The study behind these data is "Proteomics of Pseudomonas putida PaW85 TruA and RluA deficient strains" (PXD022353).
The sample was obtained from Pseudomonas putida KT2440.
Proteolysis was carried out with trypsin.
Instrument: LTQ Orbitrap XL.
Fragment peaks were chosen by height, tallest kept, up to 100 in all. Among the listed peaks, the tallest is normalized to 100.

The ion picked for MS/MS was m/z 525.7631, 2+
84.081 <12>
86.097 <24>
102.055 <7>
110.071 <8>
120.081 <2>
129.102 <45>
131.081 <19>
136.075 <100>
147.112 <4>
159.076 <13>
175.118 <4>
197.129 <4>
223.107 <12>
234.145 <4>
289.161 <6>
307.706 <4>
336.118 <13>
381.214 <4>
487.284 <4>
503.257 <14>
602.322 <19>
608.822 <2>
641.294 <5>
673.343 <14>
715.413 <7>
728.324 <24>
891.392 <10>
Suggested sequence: DGYLVVN[Deamidated]GGR
Estimated probability: 0.98
PTMs: deamidation on N7
Chemical formula: C45H71N13O16
Calculated monoisotopic mass: 1049.5142 Da
Precursor mass error: -2.4 ppm
Intensity explained: 49%
Organism: Pseudomonas putida
Residues whose order the peaks leave open: D1-Y3, V6-N7
Ions assigned: L/I immonium = 86.10; Y immonium = 136.08; y1+ = 175.12; y3+ = 289.16; b3+ = 336.12; y5+ = 503.26; y6+ = 602.32; y7+ = 715.41